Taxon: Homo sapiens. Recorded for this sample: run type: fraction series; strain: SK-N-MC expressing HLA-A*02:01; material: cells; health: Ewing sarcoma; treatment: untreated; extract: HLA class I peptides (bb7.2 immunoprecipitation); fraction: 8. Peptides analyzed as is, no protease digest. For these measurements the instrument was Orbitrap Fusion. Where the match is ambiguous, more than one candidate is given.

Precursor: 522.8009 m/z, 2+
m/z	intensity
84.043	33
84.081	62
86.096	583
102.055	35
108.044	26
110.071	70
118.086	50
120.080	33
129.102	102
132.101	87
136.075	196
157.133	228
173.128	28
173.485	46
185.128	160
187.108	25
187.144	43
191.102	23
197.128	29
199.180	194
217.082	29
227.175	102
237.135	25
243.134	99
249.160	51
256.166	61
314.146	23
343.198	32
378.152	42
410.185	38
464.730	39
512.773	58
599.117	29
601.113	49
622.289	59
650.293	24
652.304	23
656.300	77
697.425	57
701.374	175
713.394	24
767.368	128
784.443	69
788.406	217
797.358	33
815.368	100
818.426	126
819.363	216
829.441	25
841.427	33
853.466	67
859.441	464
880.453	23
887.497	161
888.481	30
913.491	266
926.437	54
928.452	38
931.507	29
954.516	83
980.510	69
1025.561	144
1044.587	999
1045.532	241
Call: LLKENVSEL
Probability: 98%
Modified residues: none
Monoisotopic mass: 1043.5863 Da
Error: +0.9 ppm
Bonds covered: 5 of 8
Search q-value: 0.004
Taxon: Homo sapiens
Matched peaks: 84.043 [immonium E-18]; 84.081 [immonium K-17]; 86.096 [immonium L/I]; 102.055 [immonium E]; 132.101 [y(1)]; 199.180 [a(2)]; 227.175 [b(2)]; 243.134 [y(2)-18]; 697.425 [b(6)]; 784.443 [b(7)]; 818.426 [y(7)]; 913.491 [b(8)]; 931.507 [y(8)]; 1044.587 [parent]